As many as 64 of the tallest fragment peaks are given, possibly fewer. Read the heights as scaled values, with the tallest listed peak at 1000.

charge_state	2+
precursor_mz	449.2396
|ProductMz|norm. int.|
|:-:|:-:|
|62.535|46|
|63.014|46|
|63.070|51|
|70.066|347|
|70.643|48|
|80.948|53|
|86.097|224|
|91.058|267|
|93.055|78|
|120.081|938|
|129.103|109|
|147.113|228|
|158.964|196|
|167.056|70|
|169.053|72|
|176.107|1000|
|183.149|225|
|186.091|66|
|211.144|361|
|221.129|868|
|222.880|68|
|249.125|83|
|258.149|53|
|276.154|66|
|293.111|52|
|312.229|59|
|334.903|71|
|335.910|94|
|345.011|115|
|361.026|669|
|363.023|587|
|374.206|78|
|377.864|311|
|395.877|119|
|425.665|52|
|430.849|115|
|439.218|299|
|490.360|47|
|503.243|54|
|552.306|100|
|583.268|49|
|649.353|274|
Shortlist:
1. FTPLYEK (prob. 0.99)
Mods: none
Calculated monoisotopic mass: 896.4644 Da
Share of listed intensity explained: 42%
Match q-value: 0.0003
Precursor neutral mass: 896.465 Da
Order taken from the database: F1-T2
Fragment annotation: 70.066 -> Imm-P, 86.097 -> Imm-L/I, 120.081 -> Imm-F, 129.103 -> y1-H2O, 147.113 -> y1, 221.129 -> a2, 249.125 -> b2, 258.149 -> y2-H2O, 276.154 -> y2, 374.206 -> internal-PLY, 439.218 -> y3, 552.306 -> y4, 649.353 -> y5

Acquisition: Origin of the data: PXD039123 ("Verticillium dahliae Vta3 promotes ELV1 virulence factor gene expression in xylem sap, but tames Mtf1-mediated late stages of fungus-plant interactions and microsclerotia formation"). Organism of origin: Verticillium dahliae JR2. Recorded for this sample: strain: JR2; material: mycelium; medium: potato dextrose medium; time: 5 days growth; extract: GFP-Trap pull-down eluate. Protease for the digest: trypsin. For these measurements the instrument was Q Exactive HF. Fragments with a clear isotope pattern were recalculated as singly charged ions.